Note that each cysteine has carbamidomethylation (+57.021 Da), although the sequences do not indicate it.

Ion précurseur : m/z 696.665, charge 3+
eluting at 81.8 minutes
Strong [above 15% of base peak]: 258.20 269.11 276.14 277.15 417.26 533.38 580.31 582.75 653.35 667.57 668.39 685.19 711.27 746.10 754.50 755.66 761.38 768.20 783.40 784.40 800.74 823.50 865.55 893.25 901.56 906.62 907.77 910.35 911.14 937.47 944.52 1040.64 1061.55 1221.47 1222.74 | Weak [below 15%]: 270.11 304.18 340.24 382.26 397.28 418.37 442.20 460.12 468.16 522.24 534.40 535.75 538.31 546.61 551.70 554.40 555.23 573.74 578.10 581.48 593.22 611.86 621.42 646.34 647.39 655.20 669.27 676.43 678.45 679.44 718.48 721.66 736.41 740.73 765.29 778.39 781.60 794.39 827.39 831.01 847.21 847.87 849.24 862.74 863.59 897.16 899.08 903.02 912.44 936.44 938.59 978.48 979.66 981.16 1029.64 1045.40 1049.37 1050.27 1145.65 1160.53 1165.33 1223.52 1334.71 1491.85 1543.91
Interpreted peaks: 304.18 (y2) | 417.26 (y3) | 522.24 (b5) | 580.31 (y4) | 581.48 (y4 13C) | 582.75 (b11^2) | 593.22 (b6) | 667.57 (y5) | 668.39 (y5 13C) | 676.43 (b7-18) | 711.27 (b14^2) | 736.41 (y6-18) | 746.10 (b15-18^2) | 754.50 (y6) | 755.66 (y6 13C) | 823.50 (b8) | 827.39 (b16-18^2) | 865.55 (y15^2) | 893.25 (b17^2) | 936.44 (b9) | 1049.37 (b10) | 1221.47 (b12) | 1334.71 (b13)
Candidates:
1. N(+0.98)GADYATEIIDGLSSYLER, probability 95%
PTMs: deamidation on N1
Calculated monoisotopic mass: 2086.9695 Da
Cleavages seen: 13 of 18
Protein: Dihydroorotate dehydrogenase 2 (H641_03812, U1FC64)
Taxon: Cutibacterium granulosum

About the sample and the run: Derived from Cutibacterium granulosum DSM 20700. The digesting enzyme was trypsin. Mass spectrometer: Orbitrap Fusion Lumos. Fragmentation method: CID. Fragment masses are of low resolution, good to about 0.5 m/z.